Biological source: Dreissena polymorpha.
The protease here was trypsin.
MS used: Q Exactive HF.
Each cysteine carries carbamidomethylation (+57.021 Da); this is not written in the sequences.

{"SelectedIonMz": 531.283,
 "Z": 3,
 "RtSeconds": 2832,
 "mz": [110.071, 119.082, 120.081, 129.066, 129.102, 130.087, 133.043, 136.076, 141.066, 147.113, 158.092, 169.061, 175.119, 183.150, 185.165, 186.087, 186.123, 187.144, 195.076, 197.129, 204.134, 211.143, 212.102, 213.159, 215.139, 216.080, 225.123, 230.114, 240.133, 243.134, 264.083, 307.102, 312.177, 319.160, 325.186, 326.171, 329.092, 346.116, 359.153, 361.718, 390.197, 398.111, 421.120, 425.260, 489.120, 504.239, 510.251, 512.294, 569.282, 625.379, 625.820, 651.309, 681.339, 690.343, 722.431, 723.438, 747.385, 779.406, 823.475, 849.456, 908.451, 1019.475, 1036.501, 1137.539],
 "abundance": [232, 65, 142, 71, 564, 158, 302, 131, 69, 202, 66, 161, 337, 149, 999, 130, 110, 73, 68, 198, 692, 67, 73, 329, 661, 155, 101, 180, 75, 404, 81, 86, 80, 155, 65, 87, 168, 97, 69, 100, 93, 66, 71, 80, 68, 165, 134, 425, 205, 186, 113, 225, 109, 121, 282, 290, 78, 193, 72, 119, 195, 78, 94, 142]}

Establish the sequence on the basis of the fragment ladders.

The precursor at m/z 531.283, charge 3+, has a neutral mass of 1590.827 Da.

The y series goes from the C-terminus, and its starting value is water plus a proton (19.018):
y1 147.113: +128.095 = K
y2 204.134: +57.021 = G
y3 319.160: +115.026 = D
y4 390.197: +71.037 = A
y5 504.239: +114.042 = N
y6 651.309: +147.070 = F
y7 779.406: +128.097 = K
y8 908.451: +129.045 = E
y9 1036.501: +128.050 = Q
y10 1137.539: +101.038 = T
From the last y ion to the whole peptide (MH+): 454.30 = a gap, left open

Result: <454.30>TQEKFNADGK, incomplete where a mass is shown.

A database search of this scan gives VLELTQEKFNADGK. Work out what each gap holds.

Gap 454.30 -> VLEL (454.279)
Peptide mass: 1590.825 Da (calculated).

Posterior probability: 0.99
Fragment assignments: 185.165 a2; 204.134 y2; 129.102 y1-18; 213.159 b2; 651.309 y6; 569.282 y10^2; 147.113 y1; 908.451 y8; 779.406 y7; 504.239 y5; 130.087 y1-17; 319.160 y3; 1137.539 y10; 120.081 imm F; 510.251 y9-17^2; 690.343 y12^2; 625.820 y11^2; 186.123 y2-18; 681.339 y12-18^2; 1036.501 y9; 390.197 y4; 1019.475 y9-17; 359.153 internal TQE